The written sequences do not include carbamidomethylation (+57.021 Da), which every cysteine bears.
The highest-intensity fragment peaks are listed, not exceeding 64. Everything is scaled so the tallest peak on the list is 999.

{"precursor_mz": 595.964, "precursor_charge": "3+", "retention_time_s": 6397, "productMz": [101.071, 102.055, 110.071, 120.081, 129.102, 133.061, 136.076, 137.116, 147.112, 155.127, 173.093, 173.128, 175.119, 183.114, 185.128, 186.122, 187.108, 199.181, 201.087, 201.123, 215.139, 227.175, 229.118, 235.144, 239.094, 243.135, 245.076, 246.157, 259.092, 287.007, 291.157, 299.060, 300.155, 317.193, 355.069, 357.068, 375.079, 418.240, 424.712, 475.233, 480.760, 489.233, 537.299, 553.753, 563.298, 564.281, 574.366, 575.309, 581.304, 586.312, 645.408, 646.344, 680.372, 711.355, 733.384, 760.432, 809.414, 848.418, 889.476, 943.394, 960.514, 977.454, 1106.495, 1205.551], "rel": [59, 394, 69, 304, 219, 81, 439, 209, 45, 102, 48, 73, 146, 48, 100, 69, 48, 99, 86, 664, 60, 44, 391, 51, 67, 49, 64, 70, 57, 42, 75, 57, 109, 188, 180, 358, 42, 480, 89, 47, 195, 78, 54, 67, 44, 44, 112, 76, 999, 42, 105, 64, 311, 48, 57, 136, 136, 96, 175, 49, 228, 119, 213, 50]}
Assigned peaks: E immonium = 102.055 | F immonium = 120.081 | Y immonium = 136.076 | TA internal = 173.093 | y1 = 175.119 | GK internal = 186.122 | EA internal = 201.087 | EV-CO internal = 201.123 | LE-CO internal = 215.139 | EV internal = 229.118 | LE internal = 243.135 | DE internal = 245.076 | y2 = 246.157 | EE internal = 259.092 | y5^2 = 291.157 | y3 = 317.193 | y4 = 418.240 | b8^2 = 424.712 | b9^2 = 489.233 | b10^2 = 553.753 | y5-H2O = 563.298 | y5-NH3 = 564.281 | b5 = 575.309 | y5 = 581.304 | y6 = 680.372 | b7 = 733.384 | y7 = 809.414 | b8 = 848.418 | b9 = 977.454 | b10 = 1106.495 | b11 = 1205.551
Possible identities:
1. FGKLEASDEEVYTAAR, 99%
Theoretical neutral mass: 1784.8581 Da | Organism: Homo sapiens | Neutral mass: 1784.870 Da

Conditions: Sample organism: Homo sapiens. Recorded for this sample: material: breast tumour tissue (FFPE) spiked with super-SILAC mix. The digest was prepared with trypsin. Fragmentation used: HCD.